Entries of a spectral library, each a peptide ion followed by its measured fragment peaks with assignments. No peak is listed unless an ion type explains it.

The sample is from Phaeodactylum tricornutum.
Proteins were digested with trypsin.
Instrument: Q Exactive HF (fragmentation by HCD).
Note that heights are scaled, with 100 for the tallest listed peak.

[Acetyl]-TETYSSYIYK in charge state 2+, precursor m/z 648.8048
(102.055; 20.9) "E immonium"
(116.071; 41.8) "a1"
(129.102; 50.9) "y1-H2O"
(130.087; 23.5) "y1-NH3"
(136.076; 100.0) "Y immonium"
(144.066; 5.3) "b1"
(147.113; 40.0) "y1"
(245.113; 61.6) "a2"
(255.097; 26.0) "b2-H2O"
(273.108; 33.0) "b2"
(310.176; 43.5) "y2"
(320.123; 28.8) "YSS-H2O internal"
(338.135; 32.2) "YSS internal"
(356.146; 13.5) "b3-H2O"
(423.260; 13.9) "y3"
(451.222; 9.6) "SSYI internal"
(501.196; 5.6) "YSSY internal"
(673.360; 18.1) "y5"
(760.388; 22.6) "y6"
(923.455; 18.8) "y7"
(1024.501; 15.3) "y8"
Probability correct: 0.85

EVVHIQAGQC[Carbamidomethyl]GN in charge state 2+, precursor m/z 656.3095
(101.072; 30.1) "Q immonium"
(102.056; 9.6) "a1"
(110.072; 67.8) "H immonium"
(133.044; 54.3) "C(cam) immonium"
(133.061; 78.8) "y1"
(173.055; 80.7) "y2-NH3"
(190.082; 53.9) "y2"
(201.123; 37.6) "a2"
(229.119; 22.9) "b2"
(257.124; 11.4) "QAG internal"
(332.103; 19.8) "y3-H2O"
(333.087; 32.6) "y3-NH3"
(350.112; 70.6) "y3"
(437.251; 25.8) "a4"
(447.237; 39.6) "b4-H2O"
(465.246; 100.0) "b4"
(550.335; 25.5) "a5"
(560.315; 23.0) "b5-H2O"
(578.328; 73.3) "b5"
(688.378; 36.2) "b6-H2O"
(706.388; 43.0) "b6"
(759.409; 21.9) "b7-H2O"
(777.425; 32.0) "b7"
(816.436; 19.3) "b8-H2O"
(834.444; 31.1) "b8"
(962.497; 10.0) "b9"
Probability correct: 0.99